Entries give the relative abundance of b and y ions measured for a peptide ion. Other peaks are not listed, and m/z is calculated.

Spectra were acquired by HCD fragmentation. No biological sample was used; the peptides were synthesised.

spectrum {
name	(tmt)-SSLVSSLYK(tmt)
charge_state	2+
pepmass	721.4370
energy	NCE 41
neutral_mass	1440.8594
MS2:
mz:317.202 y:460 assignment:b1
mz:376.276 y:999 assignment:y1
mz:404.234 y:549 assignment:b2
mz:517.318 y:879 assignment:b3
mz:539.339 y:569 assignment:y2
mz:616.387 y:490 assignment:b4
mz:703.419 y:450 assignment:b5
mz:739.455 y:170 assignment:y4
mz:790.451 y:539 assignment:b6
mz:826.487 y:649 assignment:y5
mz:903.535 y:270 assignment:b7
mz:925.556 y:300 assignment:y6
mz:1066.598 y:110 assignment:b8
}

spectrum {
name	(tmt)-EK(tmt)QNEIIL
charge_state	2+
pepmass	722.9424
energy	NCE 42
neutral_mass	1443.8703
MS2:
mz:245.186 y:20 assignment:y2
mz:359.213 y:60 assignment:b1
mz:479.790 y:310 assignment:b4++
mz:544.311 y:999 assignment:b5++
mz:600.853 y:150 assignment:b6++
mz:601.356 y:100 assignment:y5
mz:657.395 y:20 assignment:b7++
mz:716.471 y:20 assignment:b2
mz:729.414 y:20 assignment:y6
mz:844.529 y:10 assignment:b3
mz:958.572 y:30 assignment:b4
mz:1087.615 y:50 assignment:b5
}

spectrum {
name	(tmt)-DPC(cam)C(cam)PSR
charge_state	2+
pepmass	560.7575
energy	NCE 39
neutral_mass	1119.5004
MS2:
mz:175.119 y:150 assignment:y1
mz:345.197 y:549 assignment:b1
mz:359.204 y:50 assignment:y3
mz:388.663 y:30 assignment:y6++
mz:442.250 y:20 assignment:b2
mz:602.281 y:90 assignment:b3
mz:679.265 y:20 assignment:y5
mz:762.311 y:150 assignment:b4
mz:776.318 y:999 assignment:y6
mz:946.396 y:40 assignment:b6
}

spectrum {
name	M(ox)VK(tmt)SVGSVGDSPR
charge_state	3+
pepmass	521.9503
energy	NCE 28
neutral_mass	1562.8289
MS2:
mz:175.119 y:40 assignment:y1
mz:247.111 y:120 assignment:b2
mz:272.172 y:20 assignment:y2
mz:302.688 y:400 assignment:b3++
mz:315.664 y:20 assignment:y6++
mz:346.204 y:260 assignment:b4++
mz:359.204 y:100 assignment:y3
mz:395.738 y:120 assignment:b5++
mz:424.249 y:50 assignment:b6++
mz:467.765 y:50 assignment:b7++
mz:474.231 y:30 assignment:y4
mz:517.299 y:30 assignment:b8++
mz:531.252 y:340 assignment:y5
mz:603.323 y:30 assignment:b10++
mz:604.369 y:40 assignment:b3
mz:630.321 y:100 assignment:y6
mz:659.370 y:260 assignment:y11++
mz:691.401 y:30 assignment:b4
mz:717.353 y:110 assignment:y7
mz:774.374 y:999 assignment:y8
mz:790.469 y:20 assignment:b5
mz:873.442 y:60 assignment:y9
mz:960.474 y:70 assignment:y10
}

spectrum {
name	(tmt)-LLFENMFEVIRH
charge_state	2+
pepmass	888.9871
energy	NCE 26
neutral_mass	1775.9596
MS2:
mz:156.077 y:333 assignment:y1
mz:312.178 y:83 assignment:y2
mz:343.254 y:333 assignment:b1
mz:425.262 y:83 assignment:y3
mz:456.338 y:333 assignment:b2
mz:524.330 y:166 assignment:y4
mz:603.407 y:166 assignment:b3
mz:732.449 y:166 assignment:b4
mz:800.441 y:42 assignment:y6
mz:811.452 y:999 assignment:b11++
mz:846.492 y:83 assignment:b5
mz:977.533 y:83 assignment:b6
mz:1045.525 y:83 assignment:y8
mz:1174.567 y:125 assignment:y9
mz:1253.644 y:166 assignment:b8
mz:1321.636 y:291 assignment:y10
mz:1352.712 y:83 assignment:b9
mz:1434.720 y:208 assignment:y11
}